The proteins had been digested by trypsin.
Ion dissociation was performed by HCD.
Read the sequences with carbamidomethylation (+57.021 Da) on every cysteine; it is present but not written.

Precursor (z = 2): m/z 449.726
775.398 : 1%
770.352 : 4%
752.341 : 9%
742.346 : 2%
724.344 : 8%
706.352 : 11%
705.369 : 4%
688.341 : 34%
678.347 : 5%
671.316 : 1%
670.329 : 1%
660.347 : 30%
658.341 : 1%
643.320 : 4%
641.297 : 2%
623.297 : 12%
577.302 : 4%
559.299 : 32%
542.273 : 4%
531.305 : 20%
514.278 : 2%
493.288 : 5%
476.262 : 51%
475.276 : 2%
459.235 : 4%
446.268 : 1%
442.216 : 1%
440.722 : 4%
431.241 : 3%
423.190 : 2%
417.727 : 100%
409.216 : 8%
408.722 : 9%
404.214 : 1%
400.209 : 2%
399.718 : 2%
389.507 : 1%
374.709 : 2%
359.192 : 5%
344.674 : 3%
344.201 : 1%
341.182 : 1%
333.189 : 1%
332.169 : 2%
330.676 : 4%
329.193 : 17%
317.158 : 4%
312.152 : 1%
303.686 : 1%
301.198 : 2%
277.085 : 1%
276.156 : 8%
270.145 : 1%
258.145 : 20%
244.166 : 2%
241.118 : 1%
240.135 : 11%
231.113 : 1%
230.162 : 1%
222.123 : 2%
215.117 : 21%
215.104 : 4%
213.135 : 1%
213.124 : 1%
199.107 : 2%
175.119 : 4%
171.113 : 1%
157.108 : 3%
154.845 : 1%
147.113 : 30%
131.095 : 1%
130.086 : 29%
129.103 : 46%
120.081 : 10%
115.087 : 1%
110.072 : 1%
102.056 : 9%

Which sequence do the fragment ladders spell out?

The precursor at m/z 449.726 with charge 2+ has a neutral mass of 897.437 Da.

Start at 19.018 (water plus a proton) and follow the y series from the C-terminus:
y1 147.113: +128.095 = K
y2 276.156: +129.043 = E
y3 423.190: +147.034 = M(+15.99)
y5 641.297: +218.107 = perhaps A + F (order unknown)
y6 742.346: +101.049 = T
From the final y ion to the full peptide (MH+): 156.10 = R

b series (read from the N-terminus; start 1.007, a proton):
b? 329.193: +328.186 = residues left unassigned
b? 476.262: +147.069 = F
b? 623.297: +147.035 = M(+15.99)
b? 752.341: +129.044 = E
Beyond the last b ion, up to the whole peptide (MH+, less water): 128.09 = K

Given the precursor mass, the b ion at 329.193 and the y ion at 641.297 break bonds that are 71.04 apart: A

With a calculated mass of 897.438 Da, RTAFM(ox)EK is the matched peptide.

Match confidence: 99%
Annotated peaks: 102.056 -> imm. E, 120.081 -> imm. F, 129.103 -> y1-18, 130.086 -> y1-17, 147.113 -> y1, 230.162 -> a2, 258.145 -> y2-18, 276.156 -> y2, 301.198 -> a3, 312.152 -> b5^2+, 329.193 -> b3, 359.192 -> y3-64, 417.727 -> prec-64^2+, 423.190 -> y3, 440.722 -> prec-18^2+, 459.235 -> b4-17, 476.262 -> b4, 559.299 -> b5-64, 577.302 -> y5-64, 623.297 -> b5, 641.297 -> y5, 678.347 -> y6-64, 688.341 -> b6-64, 724.344 -> a6, 742.346 -> y6, 752.341 -> b6